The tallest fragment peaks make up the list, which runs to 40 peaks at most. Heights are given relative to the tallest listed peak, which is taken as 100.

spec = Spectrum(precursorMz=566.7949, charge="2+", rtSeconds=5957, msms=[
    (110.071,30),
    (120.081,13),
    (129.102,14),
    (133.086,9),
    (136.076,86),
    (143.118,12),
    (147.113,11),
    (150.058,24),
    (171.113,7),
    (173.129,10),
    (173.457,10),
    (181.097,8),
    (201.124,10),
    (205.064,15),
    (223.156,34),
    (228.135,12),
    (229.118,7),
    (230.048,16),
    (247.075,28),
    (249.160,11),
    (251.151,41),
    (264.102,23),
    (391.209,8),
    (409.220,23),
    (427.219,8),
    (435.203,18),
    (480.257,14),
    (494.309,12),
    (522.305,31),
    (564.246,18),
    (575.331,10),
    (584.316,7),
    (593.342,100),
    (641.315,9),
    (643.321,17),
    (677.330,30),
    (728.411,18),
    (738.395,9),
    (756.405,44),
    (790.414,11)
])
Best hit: HISALAYLNM - very strong
PTMs: none | Theoretical neutral mass: 1131.5747 Da | Error: +0.5 ppm | Matched intensity: 67% | Backbone bonds with an ion: 7 of 9 | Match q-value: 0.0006 | Organism: Fusobacterium nucleatum | Neutral mass: 1131.575 Da | Residues whose order the peaks leave open: H1-I2, S3-A4
Ions assigned:
| m/z | ion |
|---|---|
| 110.07 | Imm-H |
| 136.08 | Imm-Y |
| 150.06 | y1 |
| 173.13 | int. IS-CO |
| 201.12 | int. IS |
| 223.16 | a2 |
| 228.14 | int. LN |
| 247.08 | y2-NH3 |
| 251.15 | b2 |
| 264.10 | y2 |
| 391.21 | b4-H2O |
| 409.22 | b4 |
| 494.31 | a5 |
| 522.31 | b5 |
| 575.33 | b6-H2O |
| 593.34 | b6 |
| 728.41 | a7 |
| 738.40 | b7-H2O |
| 756.41 | b7 |

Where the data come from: The biological source of the sample is Fusobacterium nucleatum subsp. nucleatum ATCC 23726. The sample: strain: ATCC 23726; material: cells; genome: NZ_CP028109.1. Digest: trypsin. MS2 spectra: HCD, acquired on Orbitrap Fusion.